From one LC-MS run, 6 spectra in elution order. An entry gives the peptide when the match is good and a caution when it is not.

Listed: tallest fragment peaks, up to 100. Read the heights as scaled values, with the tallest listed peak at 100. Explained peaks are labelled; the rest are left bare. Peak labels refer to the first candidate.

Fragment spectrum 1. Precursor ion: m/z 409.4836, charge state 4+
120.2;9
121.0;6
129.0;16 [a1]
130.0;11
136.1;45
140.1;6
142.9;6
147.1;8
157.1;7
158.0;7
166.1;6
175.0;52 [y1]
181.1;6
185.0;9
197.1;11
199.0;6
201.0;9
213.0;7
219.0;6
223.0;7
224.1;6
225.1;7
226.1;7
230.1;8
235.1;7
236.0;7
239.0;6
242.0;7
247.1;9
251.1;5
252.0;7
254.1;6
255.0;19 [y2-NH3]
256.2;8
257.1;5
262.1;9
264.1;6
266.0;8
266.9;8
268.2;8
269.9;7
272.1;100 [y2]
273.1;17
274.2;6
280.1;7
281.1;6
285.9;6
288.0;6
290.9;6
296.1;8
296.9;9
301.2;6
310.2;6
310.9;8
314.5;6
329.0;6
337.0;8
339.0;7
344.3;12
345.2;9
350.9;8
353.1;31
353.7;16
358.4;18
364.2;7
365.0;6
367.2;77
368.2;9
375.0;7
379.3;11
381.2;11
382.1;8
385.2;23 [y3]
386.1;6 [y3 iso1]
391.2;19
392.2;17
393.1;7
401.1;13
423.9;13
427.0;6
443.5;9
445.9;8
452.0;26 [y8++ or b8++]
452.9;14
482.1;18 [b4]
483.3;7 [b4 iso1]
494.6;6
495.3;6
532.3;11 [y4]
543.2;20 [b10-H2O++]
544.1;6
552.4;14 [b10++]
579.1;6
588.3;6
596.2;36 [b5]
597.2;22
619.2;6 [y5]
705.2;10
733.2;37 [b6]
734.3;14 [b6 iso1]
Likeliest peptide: RLPN(deam)NHIGISFIPR (65%) or RLPNN(deam)HIGISFIPR (20%)
Source protein: Filamin-B (FLNB, O75369) | Residues: 1956-1969 | Precursor neutral mass: 1633.905 Da

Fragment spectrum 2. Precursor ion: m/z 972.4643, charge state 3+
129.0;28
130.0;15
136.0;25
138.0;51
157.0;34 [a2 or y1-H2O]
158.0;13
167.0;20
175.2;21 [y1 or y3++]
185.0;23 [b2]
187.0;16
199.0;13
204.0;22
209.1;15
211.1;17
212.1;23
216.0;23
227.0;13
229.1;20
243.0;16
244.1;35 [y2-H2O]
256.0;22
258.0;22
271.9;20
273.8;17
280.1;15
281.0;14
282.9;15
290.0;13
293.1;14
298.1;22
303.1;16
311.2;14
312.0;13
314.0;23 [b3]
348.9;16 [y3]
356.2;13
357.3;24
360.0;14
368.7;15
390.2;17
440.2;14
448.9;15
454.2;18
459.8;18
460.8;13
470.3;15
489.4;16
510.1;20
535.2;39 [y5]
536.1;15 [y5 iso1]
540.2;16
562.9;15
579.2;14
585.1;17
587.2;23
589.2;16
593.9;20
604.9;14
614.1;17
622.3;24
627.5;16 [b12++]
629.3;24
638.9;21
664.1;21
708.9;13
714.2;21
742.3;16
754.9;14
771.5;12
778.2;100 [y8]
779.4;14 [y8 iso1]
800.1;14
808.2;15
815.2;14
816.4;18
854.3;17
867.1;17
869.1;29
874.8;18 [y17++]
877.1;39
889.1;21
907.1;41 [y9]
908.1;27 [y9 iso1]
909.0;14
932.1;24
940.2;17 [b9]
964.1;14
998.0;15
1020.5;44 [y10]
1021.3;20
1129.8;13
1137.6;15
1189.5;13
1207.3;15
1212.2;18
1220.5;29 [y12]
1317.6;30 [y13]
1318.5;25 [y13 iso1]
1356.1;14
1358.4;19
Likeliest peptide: ALEM(ox)TGIHAPESSQEPSLLEGADSVSSR as its M+1 isotope (99%)
Explained intensity: 28% | Source protein: PDZ domain-containing protein 2 (PDZD2, O15018) | Residues: 1361-1388 | Precursor neutral mass: 2914.371 Da (M+1 peak)

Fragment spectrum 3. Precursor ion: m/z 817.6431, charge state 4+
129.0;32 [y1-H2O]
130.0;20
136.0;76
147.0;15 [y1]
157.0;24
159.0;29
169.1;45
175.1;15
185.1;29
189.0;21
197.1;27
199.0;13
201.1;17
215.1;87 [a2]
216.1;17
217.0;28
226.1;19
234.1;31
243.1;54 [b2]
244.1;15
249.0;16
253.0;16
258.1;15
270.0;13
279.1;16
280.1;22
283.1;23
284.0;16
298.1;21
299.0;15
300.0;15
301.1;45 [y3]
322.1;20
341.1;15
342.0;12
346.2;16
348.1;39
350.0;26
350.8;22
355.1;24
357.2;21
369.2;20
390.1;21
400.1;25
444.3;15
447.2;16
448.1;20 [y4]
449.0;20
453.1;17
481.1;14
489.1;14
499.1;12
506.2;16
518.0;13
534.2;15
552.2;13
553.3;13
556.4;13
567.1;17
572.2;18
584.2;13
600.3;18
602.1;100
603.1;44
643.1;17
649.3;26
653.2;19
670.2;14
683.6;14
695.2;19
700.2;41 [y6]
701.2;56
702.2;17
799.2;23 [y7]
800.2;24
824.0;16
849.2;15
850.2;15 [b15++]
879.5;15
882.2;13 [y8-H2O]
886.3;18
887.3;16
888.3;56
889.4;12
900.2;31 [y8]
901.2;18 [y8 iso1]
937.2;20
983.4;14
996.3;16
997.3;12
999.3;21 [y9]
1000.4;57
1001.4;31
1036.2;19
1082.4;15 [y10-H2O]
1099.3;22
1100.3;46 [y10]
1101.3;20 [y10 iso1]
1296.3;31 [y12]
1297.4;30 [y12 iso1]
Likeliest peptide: LESEETM(ox)VLEAHDAQGDVPVTVTVHDFPGK as its M+1 isotope (85%)
Explained intensity: 23% | Source protein: Complement C3 (C3, P01024) | Residues: 36-65 | Precursor neutral mass: 3266.543 Da (M+1 peak)

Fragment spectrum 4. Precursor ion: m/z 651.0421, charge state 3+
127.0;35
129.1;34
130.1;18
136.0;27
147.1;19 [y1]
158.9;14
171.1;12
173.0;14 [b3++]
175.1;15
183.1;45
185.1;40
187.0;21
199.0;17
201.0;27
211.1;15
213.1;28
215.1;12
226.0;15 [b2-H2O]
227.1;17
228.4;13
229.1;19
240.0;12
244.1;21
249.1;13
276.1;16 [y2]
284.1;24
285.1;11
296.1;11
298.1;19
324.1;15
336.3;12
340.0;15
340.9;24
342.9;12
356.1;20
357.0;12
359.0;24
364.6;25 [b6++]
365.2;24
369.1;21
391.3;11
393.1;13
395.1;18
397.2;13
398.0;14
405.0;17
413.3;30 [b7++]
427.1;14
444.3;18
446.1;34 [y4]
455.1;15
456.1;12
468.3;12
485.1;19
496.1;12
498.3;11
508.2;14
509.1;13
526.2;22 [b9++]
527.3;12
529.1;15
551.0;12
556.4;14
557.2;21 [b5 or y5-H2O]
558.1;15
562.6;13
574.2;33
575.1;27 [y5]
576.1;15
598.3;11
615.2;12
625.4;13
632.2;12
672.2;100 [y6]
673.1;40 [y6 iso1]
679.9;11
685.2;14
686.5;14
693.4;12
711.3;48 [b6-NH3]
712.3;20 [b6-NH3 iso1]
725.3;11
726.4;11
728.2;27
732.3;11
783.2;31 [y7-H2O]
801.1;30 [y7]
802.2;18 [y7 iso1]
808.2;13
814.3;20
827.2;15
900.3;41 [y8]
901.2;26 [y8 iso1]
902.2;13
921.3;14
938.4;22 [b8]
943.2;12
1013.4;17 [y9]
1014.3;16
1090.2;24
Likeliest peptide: KDTVIK(carb)PLLVEPEGLEK (90%)
Mass error: +0.4 ppm | Explained intensity: 31% | Source protein: Alpha-2-macroglobulin (A2M, P01023) | Residues: 896-912 | Precursor neutral mass: 1950.104 Da

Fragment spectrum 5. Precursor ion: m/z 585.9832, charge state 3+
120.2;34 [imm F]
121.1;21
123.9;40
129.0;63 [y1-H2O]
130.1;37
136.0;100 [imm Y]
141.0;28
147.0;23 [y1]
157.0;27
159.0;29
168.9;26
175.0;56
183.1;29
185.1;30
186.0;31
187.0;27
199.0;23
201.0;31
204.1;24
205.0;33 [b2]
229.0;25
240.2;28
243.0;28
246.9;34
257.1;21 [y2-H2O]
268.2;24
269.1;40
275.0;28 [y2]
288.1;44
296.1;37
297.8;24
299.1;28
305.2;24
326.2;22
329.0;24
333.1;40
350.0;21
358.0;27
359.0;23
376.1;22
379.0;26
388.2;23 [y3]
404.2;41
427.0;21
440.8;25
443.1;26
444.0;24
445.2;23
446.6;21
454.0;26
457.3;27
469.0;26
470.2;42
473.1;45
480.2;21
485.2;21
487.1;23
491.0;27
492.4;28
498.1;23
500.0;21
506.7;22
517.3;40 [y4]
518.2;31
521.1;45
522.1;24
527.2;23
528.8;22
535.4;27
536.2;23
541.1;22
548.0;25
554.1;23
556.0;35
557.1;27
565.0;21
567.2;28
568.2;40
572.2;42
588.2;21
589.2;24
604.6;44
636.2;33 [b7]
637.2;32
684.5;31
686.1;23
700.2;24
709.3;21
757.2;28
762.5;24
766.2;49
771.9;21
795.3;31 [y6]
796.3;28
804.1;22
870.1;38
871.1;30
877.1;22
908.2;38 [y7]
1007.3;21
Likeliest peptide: GM(ox)GGAFVLVLYDEIKK (85%)
Mass error: +0.0 ppm | Explained intensity: 16% | Precursor neutral mass: 1754.928 Da

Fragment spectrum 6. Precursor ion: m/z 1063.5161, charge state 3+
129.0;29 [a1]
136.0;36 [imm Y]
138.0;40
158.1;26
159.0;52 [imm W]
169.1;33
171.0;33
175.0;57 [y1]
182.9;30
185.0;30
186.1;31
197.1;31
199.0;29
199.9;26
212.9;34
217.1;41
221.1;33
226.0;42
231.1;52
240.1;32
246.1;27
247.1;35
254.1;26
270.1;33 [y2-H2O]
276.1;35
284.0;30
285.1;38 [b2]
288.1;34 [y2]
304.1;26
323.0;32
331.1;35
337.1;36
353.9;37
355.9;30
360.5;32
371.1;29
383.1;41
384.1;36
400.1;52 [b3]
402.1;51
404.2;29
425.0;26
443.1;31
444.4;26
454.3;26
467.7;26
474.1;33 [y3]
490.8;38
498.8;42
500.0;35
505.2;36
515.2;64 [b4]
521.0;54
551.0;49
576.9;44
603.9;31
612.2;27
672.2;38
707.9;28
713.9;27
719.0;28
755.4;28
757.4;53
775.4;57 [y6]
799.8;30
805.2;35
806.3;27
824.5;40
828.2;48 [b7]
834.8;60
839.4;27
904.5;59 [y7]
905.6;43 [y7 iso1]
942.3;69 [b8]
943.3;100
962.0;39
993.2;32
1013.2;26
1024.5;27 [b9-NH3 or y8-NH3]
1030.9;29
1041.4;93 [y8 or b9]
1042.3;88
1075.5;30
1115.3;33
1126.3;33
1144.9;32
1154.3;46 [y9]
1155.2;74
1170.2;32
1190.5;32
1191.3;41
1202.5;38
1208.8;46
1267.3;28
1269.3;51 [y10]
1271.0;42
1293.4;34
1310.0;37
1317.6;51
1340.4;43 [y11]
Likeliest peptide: RQN(deam)DLEANVQFQQYLADLHEAETWIR (85%) or RQ(deam)NDLEANVQFQQYLADLHEAETWIR (10%)
Mass error: -1.8 ppm | Explained intensity: 25% | Source protein: Spectrin alpha chain, erythrocytic 1 (SPTA1, P02549) | Residues: 891-916 | Precursor neutral mass: 3187.526 Da

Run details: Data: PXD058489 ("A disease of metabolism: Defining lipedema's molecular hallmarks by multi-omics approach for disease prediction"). Species sampled: Homo sapiens. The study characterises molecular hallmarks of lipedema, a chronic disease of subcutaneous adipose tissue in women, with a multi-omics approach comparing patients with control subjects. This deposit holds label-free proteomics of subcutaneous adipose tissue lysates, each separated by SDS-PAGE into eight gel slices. The sample: run type: fraction series; material: subcutaneous adipose tissue; fraction: gel slice 1. The digesting enzyme was trypsin. The instrument in this experiment was Orbitrap Fusion Lumos. Fragment masses are of low resolution, good to about 0.5 m/z.